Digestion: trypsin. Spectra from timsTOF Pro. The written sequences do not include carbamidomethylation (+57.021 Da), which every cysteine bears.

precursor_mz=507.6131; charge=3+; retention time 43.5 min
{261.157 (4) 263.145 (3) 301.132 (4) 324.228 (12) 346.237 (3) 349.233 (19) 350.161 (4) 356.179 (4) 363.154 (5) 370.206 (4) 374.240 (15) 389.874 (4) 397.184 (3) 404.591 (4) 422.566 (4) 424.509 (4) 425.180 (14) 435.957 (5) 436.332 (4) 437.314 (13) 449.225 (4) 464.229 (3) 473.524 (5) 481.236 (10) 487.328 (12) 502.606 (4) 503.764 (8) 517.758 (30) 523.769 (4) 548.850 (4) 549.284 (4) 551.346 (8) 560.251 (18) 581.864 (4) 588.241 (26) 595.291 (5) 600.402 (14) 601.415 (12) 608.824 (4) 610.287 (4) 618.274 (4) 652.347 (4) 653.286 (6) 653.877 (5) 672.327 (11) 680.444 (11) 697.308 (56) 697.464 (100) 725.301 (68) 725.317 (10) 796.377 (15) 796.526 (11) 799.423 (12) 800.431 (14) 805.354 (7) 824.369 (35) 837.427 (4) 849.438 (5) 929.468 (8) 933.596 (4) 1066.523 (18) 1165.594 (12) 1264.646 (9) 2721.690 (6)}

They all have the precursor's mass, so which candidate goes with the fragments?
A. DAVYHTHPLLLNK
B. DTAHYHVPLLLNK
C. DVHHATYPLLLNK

Which one? B, DTAHYHVPLLLNK. How many b and y ions match? 8 for A, 14 for B and 10 for C.

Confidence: 0.99
Identified fragments:
261.157  y2
374.240  y3
487.328  y4
600.402  y5
697.464  y6
349.233  y6++
796.526  y7
933.596  y8
425.180  b4
588.241  b5
725.301  b6
363.154  b6++
824.369  b7
517.758  b9++
680.444  y6-NH3
397.184  a4
560.251  a5
697.308  a6
796.377  a7
301.132  internal HY
324.228  internal PLL
437.314  internal PLLL